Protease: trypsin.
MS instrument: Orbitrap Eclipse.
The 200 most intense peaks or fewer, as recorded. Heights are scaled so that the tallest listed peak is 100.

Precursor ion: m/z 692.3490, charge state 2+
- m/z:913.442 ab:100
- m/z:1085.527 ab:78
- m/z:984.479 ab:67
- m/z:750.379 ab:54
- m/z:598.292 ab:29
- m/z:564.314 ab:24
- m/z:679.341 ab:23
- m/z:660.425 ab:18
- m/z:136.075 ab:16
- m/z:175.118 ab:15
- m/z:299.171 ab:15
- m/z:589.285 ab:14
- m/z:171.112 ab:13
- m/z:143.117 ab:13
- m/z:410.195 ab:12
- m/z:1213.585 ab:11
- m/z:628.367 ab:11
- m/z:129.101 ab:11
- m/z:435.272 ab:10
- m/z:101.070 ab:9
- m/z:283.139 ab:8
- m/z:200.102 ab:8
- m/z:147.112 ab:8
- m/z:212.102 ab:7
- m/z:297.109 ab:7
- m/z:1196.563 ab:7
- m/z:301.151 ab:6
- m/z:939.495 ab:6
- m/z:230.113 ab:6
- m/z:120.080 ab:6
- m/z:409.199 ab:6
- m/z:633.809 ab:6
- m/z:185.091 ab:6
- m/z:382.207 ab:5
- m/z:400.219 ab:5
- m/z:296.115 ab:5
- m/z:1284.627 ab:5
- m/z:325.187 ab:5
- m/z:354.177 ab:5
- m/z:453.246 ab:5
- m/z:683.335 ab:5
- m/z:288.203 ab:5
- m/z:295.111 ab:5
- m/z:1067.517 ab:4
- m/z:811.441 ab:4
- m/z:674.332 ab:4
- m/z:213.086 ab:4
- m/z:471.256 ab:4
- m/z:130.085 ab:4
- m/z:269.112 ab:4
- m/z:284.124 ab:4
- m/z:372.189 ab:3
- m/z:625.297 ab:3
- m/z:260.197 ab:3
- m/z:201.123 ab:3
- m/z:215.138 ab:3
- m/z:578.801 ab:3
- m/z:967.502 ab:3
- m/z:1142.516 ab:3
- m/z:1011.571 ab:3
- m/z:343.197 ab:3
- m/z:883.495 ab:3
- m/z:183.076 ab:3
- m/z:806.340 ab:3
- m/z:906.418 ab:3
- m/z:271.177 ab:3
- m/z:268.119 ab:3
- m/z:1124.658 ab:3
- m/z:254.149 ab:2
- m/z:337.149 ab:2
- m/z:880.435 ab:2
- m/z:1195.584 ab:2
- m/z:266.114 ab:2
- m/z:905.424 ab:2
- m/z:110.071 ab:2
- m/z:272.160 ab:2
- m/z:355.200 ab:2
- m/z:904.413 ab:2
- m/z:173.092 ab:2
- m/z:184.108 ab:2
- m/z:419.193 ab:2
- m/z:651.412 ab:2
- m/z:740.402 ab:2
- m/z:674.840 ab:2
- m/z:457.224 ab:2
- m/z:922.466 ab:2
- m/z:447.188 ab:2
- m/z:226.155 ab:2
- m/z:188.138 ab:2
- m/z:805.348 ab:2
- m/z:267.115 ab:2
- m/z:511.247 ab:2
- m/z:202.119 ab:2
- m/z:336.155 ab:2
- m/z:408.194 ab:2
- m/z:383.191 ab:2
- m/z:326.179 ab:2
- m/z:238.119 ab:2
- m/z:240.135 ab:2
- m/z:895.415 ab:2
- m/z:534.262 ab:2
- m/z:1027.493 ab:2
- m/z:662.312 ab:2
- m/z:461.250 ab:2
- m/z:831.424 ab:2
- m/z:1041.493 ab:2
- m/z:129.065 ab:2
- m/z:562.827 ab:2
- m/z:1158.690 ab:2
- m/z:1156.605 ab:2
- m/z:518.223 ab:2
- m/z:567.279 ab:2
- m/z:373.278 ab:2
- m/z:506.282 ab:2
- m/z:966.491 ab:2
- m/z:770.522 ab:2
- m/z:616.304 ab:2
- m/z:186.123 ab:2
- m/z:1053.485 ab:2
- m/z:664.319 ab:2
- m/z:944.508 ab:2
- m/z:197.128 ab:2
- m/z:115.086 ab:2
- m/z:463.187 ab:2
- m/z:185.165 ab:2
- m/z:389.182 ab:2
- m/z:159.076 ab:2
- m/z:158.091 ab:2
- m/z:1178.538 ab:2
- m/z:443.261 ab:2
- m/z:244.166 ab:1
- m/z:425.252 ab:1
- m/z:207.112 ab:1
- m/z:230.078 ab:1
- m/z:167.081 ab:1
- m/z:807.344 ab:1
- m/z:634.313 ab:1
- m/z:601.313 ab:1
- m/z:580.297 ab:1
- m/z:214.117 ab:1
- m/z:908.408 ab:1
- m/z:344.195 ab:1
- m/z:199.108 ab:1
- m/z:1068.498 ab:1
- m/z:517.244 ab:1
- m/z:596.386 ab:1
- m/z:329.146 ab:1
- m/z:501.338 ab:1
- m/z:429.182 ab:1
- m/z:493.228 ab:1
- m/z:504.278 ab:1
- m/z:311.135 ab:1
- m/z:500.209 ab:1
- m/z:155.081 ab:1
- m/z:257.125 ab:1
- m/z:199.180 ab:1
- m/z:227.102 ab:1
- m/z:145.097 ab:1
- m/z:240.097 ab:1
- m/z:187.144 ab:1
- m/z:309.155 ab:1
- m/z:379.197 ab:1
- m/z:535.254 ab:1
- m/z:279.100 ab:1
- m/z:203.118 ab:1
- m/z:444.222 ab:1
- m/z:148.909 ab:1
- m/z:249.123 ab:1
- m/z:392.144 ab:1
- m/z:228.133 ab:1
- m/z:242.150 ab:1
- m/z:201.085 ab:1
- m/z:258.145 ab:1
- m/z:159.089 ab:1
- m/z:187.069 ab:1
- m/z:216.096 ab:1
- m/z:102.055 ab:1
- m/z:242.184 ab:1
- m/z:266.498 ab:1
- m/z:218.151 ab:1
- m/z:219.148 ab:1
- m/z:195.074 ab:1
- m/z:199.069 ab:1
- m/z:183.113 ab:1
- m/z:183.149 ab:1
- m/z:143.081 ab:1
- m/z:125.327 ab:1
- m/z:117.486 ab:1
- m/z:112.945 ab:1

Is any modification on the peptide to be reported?
None to report.

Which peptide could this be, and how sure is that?
* VAQTAYADEFIR, almost certain

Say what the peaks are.
imm. Q: 101.070
imm. E: 102.055
imm. F: 120.080
imm. Y: 136.075
a2: 143.117
int(TA-CO): 145.097
int(TA-H2O): 155.081
y1-NH3: 158.091
b2: 171.112
int(TA): 173.092
y1: 175.118
int(AQ): 200.102
int(QT-CO): 202.119
int(QT-H2O): 212.102
int(QT): 230.113
a3: 271.177
int(AQT-H2O): 283.139
y2: 288.203
b3: 299.171
int(AQT): 301.151
int(TAY): 336.155
int(AQTA): 372.189
b4-H2O: 382.207
b4-NH3: 383.191
int(DEF): 392.144
b4: 400.219
y3: 435.272
a5: 443.261
b5-H2O: 453.246
y7 2+: 457.224
b5: 471.256
y9-H2O 2+: 534.262
y4: 564.314
y10-H2O 2+: 598.292
b6-H2O: 616.304
y11-H2O 2+: 633.809
y11-H2O 2+ 13C: 634.313
y5-NH3: 662.312
y5: 679.341
y6: 750.379
y7: 913.442
y8: 984.479
y9-H2O: 1067.517
y9-NH3: 1068.498
y9: 1085.527
y10-H2O: 1195.584
y10-NH3: 1196.563
y10: 1213.585
y11: 1284.627

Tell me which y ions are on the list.
y1, y2, y3, y4, y5, y6, y7, y8, y9, y10 and y11.